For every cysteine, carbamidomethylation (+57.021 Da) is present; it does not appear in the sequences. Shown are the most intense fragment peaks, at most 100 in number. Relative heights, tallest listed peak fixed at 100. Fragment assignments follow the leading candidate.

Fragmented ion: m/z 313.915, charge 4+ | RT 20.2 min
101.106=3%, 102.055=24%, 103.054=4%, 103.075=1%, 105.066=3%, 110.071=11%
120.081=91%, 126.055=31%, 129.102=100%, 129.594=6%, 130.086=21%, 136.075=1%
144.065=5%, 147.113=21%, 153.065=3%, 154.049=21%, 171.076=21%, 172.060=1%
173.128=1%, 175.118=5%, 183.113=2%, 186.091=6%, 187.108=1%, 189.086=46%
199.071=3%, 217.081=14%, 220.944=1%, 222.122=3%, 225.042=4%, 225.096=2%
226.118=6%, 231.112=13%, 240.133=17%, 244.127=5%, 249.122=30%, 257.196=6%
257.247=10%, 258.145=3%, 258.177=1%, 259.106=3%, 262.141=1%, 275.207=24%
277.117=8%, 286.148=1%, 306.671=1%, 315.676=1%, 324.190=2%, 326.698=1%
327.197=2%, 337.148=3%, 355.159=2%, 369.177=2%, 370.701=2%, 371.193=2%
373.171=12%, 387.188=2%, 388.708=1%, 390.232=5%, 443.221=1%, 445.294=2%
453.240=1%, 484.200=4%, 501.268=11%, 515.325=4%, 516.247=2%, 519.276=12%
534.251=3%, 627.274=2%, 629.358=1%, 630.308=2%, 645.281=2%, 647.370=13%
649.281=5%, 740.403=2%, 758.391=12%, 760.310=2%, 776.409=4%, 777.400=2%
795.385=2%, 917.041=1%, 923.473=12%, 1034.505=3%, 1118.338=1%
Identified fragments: 147.11 is y1 | 275.21 is y2 | 390.23 is y3 | 519.28 is y4 | 647.37 is y5 | 324.19 is y5^2 | 776.41 is y6 | 388.71 is y6^2 | 923.47 is y7 | 129.10 is y1-H2O | 130.09 is y1-NH3 | 257.20 is y2-H2O | 258.18 is y2-NH3 | 129.59 is y2-NH3^2 | 187.11 is y3-NH3^2 | 501.27 is y4-H2O | 629.36 is y5-H2O | 315.68 is y5-NH3^2 | 758.39 is y6-H2O | 453.24 is y7-H2O^2 | 1034.51 is y8-H2O | 183.11 is b2-H2O | 173.13 is a2 | 355.16 is internal KED-H2O | 369.18 is internal EKE-H2O | 373.17 is internal KED | 387.19 is internal EKE | 534.25 is internal EFEK | 101.11 is immonium K | 102.06 is immonium E | 120.08 is immonium F
Assignment: LSEFEKEDKK [confident, 99%]
Mods: none; Calculated monoisotopic mass: 1251.6347 Da; Matched intensity: 55%; Cleavages seen: 7 of 9; Protein match: Pyruvate, phosphate dikinase (HMPREF9195_01459, A0AA87NQM2); Position in protein: 306-315; Order not fixed by the main ion series: L1-E3

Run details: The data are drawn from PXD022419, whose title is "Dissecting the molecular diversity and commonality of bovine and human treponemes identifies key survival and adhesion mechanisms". Sample details: material: cell pellet. The sample was digested using trypsin. The instrument in this experiment was Q Exactive.